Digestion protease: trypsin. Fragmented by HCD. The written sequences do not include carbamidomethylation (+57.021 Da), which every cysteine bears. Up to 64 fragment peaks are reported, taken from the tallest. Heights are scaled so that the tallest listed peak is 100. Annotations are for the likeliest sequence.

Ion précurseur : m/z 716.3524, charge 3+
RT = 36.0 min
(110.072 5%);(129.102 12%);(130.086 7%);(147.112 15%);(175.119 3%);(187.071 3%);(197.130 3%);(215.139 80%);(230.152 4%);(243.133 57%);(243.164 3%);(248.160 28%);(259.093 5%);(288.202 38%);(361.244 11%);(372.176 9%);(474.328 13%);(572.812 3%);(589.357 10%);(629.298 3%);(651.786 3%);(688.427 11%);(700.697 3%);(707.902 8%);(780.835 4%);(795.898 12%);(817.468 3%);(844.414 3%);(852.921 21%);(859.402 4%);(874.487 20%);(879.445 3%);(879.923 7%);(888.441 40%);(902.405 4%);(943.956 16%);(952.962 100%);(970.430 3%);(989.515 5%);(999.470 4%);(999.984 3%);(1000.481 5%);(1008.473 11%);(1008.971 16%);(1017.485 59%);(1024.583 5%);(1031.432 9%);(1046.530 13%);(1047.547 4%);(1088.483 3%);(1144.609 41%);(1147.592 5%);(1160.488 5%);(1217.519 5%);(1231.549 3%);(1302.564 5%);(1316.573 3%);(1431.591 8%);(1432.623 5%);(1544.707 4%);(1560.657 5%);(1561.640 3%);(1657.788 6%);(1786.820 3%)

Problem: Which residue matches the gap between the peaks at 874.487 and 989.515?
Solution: The spacing of 115.028 matches aspartate (D), whose residue mass is 115.027.

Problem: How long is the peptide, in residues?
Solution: It has 20 residues.

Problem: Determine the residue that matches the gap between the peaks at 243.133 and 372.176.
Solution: gap=129.043; residue=glutamate (E); residue mass=129.043

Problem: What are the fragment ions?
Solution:
ion	m/z
y1	147.112
y2	248.160
y3	361.244
y4	474.328
y5	589.357
y6	688.427
y7	817.468
y8	874.487
y9	989.515
y10	1046.530
y11	1147.592
y15^2	795.898
y16^2	852.921
y17^2	888.441
y18^2	952.962
y19^2	1017.485
b2	243.133
b3	372.176
b17	1786.820
y1-H2O	129.102
y1-NH3	130.086
y2-H2O	230.152
y16-NH3^2	844.414
y17-NH3^2	879.923
y18-H2O^2	943.956
y19-H2O^2	1008.473
y19-NH3^2	1008.971
a2	215.139
int GE	187.071
int EE	259.093

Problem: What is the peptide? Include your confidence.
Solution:
  IEEANGRETTGDGEVDLLTK | confident

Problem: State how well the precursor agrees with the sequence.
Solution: That is an error of -1.7 ppm, since the calculated m/z is 716.3536.

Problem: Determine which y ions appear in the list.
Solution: y1, y2, y3, y4, y5, y6, y7, y8, y9, y10, y11, y15, y16, y17, y18 and y19.